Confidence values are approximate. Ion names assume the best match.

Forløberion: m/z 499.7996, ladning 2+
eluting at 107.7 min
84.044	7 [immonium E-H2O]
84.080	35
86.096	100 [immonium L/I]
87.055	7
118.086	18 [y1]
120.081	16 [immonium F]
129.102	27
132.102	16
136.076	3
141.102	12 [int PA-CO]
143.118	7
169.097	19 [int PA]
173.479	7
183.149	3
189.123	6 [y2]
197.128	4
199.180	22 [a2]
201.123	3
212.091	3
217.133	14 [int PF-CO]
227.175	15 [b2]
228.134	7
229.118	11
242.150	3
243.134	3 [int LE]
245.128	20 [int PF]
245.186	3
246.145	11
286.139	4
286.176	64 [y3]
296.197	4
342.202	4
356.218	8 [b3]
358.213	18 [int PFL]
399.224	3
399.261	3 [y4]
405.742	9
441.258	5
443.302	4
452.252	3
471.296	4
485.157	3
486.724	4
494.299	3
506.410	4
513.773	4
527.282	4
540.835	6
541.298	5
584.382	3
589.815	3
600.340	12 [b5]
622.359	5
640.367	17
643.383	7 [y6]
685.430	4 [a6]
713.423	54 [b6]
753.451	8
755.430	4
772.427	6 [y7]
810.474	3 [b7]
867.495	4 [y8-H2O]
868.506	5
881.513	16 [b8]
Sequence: ILEPFLPAV, probability 0.99
Theoretical neutral mass: 997.5848 Da; Precursor error: -0.2 ppm; Intensity explained: 63%; Bond coverage: 6 of 8; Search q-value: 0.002; Protein match: tRNA (guanosine(18)-2'-O)-methyltransferase TARBP1 (TARBP1, Q13395); Protein positions: 914-922; Residues the ladder does not order: P4-F5

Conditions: Organism: Homo sapiens. The experiment did not involve protease digestion of the sample. How were the spectra acquired? On Orbitrap Fusion, using HCD.